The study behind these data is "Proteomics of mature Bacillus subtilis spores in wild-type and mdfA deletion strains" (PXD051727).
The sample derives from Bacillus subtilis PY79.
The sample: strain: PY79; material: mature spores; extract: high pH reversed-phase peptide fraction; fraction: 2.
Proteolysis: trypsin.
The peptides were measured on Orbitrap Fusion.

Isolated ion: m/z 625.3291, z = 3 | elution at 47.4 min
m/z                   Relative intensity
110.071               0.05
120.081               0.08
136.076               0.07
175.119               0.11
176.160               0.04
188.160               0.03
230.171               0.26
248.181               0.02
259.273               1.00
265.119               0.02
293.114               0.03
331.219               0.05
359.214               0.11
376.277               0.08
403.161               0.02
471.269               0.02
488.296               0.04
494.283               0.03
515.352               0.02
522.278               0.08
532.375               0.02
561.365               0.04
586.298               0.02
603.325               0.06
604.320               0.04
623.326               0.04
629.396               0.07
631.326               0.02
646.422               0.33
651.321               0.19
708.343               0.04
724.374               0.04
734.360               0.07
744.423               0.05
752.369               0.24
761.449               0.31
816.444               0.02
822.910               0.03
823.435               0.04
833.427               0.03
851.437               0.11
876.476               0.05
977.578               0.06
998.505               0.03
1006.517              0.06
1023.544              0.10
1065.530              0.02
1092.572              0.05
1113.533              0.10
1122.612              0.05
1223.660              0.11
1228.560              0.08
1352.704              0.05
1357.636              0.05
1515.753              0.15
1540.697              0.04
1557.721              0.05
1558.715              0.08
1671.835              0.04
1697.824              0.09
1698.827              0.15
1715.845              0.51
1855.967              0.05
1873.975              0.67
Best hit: (tmt)-EYETVFDDNK(tmt)R, probability 0.99
Calculated monoisotopic mass: 1872.9623 Da; Precursor error: +1.7 ppm; Explained intensity: 56%; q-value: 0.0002; From protein: Aconitate hydratase A (citB, P09339); Residues: 625-635; Measured neutral mass: 1872.965 Da; Order not fixed by the main ion series: none
Annotated peaks: 1873.975 = precursor; 646.422 = y3; 761.449 = y4; 230.171 = tag ion; 752.369 = b4; 651.321 = b3; 359.214 = b1; 175.119 = y1; 1223.660 = y8; 851.437 = b5; 1023.544 = y6; 1113.533 = b7; 120.081 = immonium F; 1228.560 = b8; 522.278 = b2; 734.360 = b4-H2O; 136.076 = immonium Y; 629.396 = y3-NH3; 1006.517 = y6-NH3; 603.325 = y8-H2O++; 876.476 = y5; 331.219 = a1; 1122.612 = y7; 1352.704 = y9; 744.423 = y4-NH3; 623.326 = a3; 724.374 = a4; 833.427 = b5-H2O; 998.505 = b6; 293.114 = internal-YE; 494.283 = a2; 515.352 = y2-NH3; 532.375 = y2; 265.119 = internal-YE-CO